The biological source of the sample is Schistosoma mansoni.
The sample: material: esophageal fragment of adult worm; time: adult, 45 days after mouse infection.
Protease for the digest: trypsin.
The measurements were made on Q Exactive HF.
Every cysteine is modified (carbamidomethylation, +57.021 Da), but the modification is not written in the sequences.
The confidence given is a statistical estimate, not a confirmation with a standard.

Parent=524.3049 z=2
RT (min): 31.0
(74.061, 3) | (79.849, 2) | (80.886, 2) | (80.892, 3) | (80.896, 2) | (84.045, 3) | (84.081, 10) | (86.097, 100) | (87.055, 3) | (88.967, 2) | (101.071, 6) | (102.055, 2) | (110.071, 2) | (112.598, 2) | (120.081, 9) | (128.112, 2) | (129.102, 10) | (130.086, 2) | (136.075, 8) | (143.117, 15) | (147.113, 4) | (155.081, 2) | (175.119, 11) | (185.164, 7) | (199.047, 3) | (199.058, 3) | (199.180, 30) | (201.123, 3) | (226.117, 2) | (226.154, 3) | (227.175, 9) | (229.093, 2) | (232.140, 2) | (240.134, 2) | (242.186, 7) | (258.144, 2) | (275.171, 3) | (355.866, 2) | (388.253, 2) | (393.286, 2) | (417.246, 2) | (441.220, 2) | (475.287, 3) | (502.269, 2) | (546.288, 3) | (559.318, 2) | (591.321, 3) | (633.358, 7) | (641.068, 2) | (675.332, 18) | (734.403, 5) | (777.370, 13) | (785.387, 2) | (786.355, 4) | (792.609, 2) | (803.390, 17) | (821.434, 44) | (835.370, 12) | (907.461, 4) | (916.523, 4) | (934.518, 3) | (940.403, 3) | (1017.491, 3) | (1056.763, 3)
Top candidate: IISTGTSLQK
Match confidence: 99%
Modifications: none | Elemental formula: C45H82N12O16 | Error: -1.8 ppm | Bonds covered: 8 of 9 | Source protein: Erythrocyte membrane protein, putative (A0A5K4F7L8) | Organism: Schistosoma mansoni | Order not fixed by the main ion series: G5-T6
Peak annotations: 74.061 Imm-T | 84.045 Imm-Q-17 | 84.081 Imm-K-17 | 86.097 Imm-L/I | 101.071 Imm-Q | 129.102 y1-18 | 130.086 y1-17 | 147.113 y1 | 199.180 a2 | 201.123 IS internal | 227.175 b2 | 258.144 y2-17 | 275.171 y2 | 388.253 y3 | 475.287 y4 | 633.358 y6 | 734.403 y7 | 821.434 y8 | 934.518 y9